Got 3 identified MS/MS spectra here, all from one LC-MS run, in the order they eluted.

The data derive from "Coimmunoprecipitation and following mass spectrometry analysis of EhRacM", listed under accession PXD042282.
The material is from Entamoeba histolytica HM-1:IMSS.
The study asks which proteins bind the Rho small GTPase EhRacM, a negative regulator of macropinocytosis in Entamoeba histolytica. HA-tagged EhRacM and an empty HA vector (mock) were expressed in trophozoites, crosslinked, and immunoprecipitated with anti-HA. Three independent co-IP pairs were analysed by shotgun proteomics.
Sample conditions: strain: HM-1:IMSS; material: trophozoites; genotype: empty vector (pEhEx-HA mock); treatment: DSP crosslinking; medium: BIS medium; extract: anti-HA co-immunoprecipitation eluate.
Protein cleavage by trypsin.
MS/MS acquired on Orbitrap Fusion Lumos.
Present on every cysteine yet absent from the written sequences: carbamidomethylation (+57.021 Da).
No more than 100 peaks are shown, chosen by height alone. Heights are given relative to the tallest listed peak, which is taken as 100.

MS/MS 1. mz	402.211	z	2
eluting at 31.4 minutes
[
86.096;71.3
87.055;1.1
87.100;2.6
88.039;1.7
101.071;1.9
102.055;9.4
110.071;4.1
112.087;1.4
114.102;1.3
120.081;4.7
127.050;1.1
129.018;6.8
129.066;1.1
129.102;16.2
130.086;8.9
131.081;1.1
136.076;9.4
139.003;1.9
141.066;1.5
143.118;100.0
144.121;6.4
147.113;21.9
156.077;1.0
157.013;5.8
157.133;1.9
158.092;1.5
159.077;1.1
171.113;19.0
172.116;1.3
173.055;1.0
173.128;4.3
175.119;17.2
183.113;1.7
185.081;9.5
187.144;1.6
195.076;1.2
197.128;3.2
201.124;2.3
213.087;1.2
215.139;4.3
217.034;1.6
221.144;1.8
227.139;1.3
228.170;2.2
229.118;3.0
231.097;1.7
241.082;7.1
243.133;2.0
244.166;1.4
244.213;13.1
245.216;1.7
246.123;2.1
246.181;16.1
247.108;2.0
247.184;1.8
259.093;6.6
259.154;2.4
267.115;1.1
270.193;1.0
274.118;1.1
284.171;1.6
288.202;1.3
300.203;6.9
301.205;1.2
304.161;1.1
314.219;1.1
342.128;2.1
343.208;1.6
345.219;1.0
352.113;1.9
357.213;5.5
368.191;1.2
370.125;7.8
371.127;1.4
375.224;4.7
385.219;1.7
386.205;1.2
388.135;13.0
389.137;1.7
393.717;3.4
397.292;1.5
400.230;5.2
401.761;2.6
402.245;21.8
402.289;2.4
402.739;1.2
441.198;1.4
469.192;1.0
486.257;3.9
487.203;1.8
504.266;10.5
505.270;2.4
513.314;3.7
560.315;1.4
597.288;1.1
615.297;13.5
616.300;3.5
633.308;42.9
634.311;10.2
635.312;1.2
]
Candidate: GLEEEVK (prob. 85%)
Matched intensity: 69%
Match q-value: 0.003
Neutral mass: 802.407 Da
Identified fragments: imm. L/I (86.096), imm. L/I isotope (87.100), imm. E (102.055), y_1-18 (129.102), y_1-17 (130.086), a_2 (143.118), a_2 isotope (144.121), y_1 (147.113), b_2 (171.113), b_2 isotope (172.116), internal-EV-28 (201.124), internal-LE-28 (215.139), y_2-18 (228.170), internal-EV (229.118), internal-EE-28 (231.097), internal-EE-18 (241.082), internal-LE (243.133), y_2 (246.181), y_2 isotope (247.184), internal-EE (259.093), y_3-18 (357.213), internal-EEE-18 (370.125), internal-EEE-18 isotope (371.127), y_3 (375.224), internal-EEE (388.135), internal-EEE isotope (389.137), y_4-18 (486.257), internal-EEEV (487.203), y_4 (504.266), y_4 isotope (505.270), y_5-18 (615.297), y_5-18 isotope (616.300), y_5 (633.308), y_5 isotope (634.311), y_5 2nd isotope (635.312)

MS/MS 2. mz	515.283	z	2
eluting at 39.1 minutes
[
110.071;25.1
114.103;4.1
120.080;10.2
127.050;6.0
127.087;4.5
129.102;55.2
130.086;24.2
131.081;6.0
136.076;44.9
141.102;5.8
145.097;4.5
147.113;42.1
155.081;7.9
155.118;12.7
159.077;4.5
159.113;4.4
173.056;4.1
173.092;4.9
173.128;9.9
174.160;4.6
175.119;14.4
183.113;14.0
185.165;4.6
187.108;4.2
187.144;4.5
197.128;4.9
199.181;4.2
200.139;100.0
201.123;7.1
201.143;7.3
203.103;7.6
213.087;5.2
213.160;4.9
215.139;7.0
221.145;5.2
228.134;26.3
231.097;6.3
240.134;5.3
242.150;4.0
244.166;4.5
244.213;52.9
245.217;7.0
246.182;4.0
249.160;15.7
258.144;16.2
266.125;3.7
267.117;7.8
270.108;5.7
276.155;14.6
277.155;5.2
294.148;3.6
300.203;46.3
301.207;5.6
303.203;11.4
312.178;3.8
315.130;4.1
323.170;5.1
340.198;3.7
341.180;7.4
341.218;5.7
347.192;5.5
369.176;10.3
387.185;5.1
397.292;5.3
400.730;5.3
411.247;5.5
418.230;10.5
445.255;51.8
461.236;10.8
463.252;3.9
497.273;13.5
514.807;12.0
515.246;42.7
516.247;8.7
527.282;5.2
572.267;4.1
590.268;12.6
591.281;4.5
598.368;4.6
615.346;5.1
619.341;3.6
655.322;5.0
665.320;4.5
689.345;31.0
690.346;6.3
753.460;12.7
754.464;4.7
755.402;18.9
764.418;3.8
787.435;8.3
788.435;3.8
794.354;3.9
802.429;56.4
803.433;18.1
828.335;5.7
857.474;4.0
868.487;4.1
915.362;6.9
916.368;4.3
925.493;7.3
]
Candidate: NILVENAEK (prob. 98%)
Matched intensity: 36%
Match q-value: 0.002
Neutral mass: 1028.551 Da
Identified fragments: y_1-18 (129.102), y_1-17 (130.086), y_1 (147.113), a_2 (200.139), a_2 isotope (201.143), b_2 (228.134), y_2-18 (258.144), y_2 (276.155), y_2 isotope (277.155), internal-ENA (315.130), b_3 (341.218), y_3 (347.192), y_4 (461.236), y_5-18 (572.267), y_6 (689.345), y_6 isotope (690.346), y_7 (802.429), y_7 isotope (803.433)

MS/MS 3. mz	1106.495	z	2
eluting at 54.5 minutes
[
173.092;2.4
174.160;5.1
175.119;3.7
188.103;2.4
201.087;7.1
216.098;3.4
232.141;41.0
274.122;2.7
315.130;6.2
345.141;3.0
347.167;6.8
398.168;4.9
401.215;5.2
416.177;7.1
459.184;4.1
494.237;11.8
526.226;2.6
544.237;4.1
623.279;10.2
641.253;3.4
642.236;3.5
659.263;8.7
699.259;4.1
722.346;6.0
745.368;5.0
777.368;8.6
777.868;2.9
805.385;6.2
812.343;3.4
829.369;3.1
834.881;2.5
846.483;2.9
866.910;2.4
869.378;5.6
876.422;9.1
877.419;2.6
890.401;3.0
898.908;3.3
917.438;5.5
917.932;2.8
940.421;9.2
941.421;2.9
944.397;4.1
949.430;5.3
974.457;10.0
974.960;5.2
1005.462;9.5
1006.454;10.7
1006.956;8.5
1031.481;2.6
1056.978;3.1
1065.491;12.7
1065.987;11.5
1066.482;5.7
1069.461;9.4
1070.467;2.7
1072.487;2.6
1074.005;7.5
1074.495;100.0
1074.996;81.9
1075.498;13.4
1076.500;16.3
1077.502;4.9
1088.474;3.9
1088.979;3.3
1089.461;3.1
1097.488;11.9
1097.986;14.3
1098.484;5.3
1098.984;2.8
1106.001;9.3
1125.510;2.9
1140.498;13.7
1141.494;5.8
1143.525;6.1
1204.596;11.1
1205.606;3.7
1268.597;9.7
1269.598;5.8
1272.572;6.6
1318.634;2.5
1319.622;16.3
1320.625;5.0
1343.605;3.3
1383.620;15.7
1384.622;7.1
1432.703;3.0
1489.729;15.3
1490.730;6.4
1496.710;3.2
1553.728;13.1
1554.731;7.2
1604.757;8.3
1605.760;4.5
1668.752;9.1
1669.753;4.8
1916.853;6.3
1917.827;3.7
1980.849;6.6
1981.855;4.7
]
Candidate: AENTQDGIDKAEAM[Oxidation]VEFNGR selected as M+1 (prob. 90%)
Matched intensity: 24%
Neutral mass: 2210.975 Da (M+1 peak)
Identified fragments: a_2 (173.092), y_1 (175.119), b_2 (201.087), y_2 (232.141), b_3 (315.130), internal-ENT (345.141), b_4-18 (398.168), b_4 (416.177), internal-NTQD (459.184), b_5-18 (526.226), b_5 (544.237), b_6-18 (641.253), b_6-17 (642.236), b_6 (659.263), b_7-17 (699.259), b_8-17 (812.343), b_8 (829.369), y_17-17(2+) (940.421), b_9 (944.397), b_10 (1072.487), p-64(2+) (1074.005), p-17(2+) (1097.488), p-17(2+) isotope (1097.986), p-17(2+) 2nd isotope (1098.484), p-17(2+) 3rd isotope (1098.984), p(2+) (1106.001), b_11-18 (1125.510), b_11 (1143.525), b_12 (1272.572), y_12-64 (1318.634), b_13 (1343.605)